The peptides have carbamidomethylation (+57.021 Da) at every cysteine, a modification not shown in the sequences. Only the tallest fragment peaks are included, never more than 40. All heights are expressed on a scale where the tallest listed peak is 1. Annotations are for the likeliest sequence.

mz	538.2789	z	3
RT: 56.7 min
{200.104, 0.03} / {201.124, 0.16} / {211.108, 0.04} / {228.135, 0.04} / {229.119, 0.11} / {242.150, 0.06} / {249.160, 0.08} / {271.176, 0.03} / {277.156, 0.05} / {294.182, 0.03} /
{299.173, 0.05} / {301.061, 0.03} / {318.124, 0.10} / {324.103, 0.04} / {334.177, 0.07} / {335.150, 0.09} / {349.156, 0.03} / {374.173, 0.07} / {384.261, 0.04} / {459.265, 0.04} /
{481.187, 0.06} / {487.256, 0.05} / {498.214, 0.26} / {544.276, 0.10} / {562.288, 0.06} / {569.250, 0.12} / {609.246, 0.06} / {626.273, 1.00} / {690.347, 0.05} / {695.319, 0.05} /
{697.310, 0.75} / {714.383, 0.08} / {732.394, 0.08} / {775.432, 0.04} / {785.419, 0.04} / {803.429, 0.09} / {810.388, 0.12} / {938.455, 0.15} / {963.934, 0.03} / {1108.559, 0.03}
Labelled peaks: 335.150 = y2 +CR, 498.214 = y3 +Y, 569.250 = y4 +A, 626.273 = y5 +G, 697.310 = y6 +A, 349.156 = y6++, 810.388 = y7 +L, 938.455 = y9 +GA, 1108.559 = y11 +GI, 229.119 = b2 +EV, 562.288 = b5 +YLG, 732.394 = b7 +IG, 803.429 = b8 +A, 318.124 = y2-NH3, 481.187 = y3-NH3, 609.246 = y5-NH3, 211.108 = b2-H2O, 374.173 = b3-H2O, 487.256 = b4-H2O, 544.276 = b5-H2O, 714.383 = b7-H2O, 785.419 = b8-H2O, 201.124 = a2, 775.432 = a8, 200.104 = AGA internal, 228.135 = GIG internal, 242.150 = IGA internal, 249.160 = YL-CO internal, 277.156 = YL internal, 299.173 = GIGA internal, 324.103 = YC internal, 334.177 = YLG internal
Putative peptide: EVYLGIGALAGAYCR (99%)
Modified residues: only the fixed ones | Mass error: +4.3 ppm | Bonds covered: 11 of 14 | Protein: Apolipophorin isoform X1 (LOC113521068, A0A6J1X726) | Precursor neutral mass: 1611.815 Da | Order not fixed by the main ion series: E1-V2, Y3-L4, C14-R15

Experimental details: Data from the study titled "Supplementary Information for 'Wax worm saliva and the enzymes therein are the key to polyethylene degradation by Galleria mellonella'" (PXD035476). Organism(s): Galleria mellonella. The sample: material: saliva; time: larva; medium: beeswax. Enzymatic digestion was performed using trypsin. The measurements were made on Q Exactive HF.